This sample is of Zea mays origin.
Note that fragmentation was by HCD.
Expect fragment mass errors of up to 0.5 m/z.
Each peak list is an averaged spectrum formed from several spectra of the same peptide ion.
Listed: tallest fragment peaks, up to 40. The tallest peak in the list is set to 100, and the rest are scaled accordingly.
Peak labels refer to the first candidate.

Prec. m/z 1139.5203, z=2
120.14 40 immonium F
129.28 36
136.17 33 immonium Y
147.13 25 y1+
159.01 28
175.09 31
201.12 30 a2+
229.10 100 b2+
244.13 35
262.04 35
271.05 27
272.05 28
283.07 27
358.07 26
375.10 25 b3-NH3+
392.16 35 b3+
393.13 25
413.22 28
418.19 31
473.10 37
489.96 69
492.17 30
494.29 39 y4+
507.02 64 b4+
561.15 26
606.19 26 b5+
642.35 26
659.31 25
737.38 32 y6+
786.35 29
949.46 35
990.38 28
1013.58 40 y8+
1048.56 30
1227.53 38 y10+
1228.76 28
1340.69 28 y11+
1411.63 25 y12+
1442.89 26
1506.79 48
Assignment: NNYDVFNALDVM(ox)ENESFLK (prob. 99%)
Elemental formula: C100H148N24O35S; Calculated monoisotopic mass: 2277.0260 Da; Residues whose order the peaks leave open: F6-N7, D10-V11, M12-E13, N14-E15, S16-L18